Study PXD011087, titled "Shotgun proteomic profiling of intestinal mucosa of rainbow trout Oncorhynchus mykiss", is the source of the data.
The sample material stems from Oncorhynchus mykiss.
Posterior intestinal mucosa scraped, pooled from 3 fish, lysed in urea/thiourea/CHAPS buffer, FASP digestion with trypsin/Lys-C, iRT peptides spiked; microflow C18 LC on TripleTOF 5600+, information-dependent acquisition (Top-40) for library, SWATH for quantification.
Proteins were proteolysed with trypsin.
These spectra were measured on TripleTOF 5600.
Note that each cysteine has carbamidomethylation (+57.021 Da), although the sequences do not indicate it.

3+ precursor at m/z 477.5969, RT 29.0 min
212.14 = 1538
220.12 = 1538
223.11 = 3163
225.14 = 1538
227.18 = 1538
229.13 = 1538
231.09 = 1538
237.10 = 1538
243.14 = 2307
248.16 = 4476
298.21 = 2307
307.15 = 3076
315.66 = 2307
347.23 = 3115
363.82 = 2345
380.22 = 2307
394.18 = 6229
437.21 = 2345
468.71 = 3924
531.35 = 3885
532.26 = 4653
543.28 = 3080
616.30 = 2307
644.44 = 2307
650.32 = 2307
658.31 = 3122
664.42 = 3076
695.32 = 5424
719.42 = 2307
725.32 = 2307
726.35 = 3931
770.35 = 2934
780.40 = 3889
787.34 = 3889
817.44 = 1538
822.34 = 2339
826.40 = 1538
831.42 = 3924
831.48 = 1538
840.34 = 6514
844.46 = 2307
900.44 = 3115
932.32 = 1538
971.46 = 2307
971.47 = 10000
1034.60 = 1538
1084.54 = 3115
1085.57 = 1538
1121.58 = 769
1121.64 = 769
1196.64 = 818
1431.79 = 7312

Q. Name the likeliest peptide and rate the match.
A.
1) SYNRHEIAIVTK [0.99]

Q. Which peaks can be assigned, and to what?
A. y2 248.16 | internal-IAI 298.21 | y3 347.23 | b6 2+ 394.18 | y5 531.35 | y6 644.44 | b5 658.31 | b6 787.34 | b7 900.44 | b8 971.47 | b9 1084.54

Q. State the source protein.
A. Proteasome subunit beta (A0A8C7VPG4), residues 221 to 232 (not unique: other genes encoding it, 3).

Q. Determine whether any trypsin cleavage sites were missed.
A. 1 found, after R4.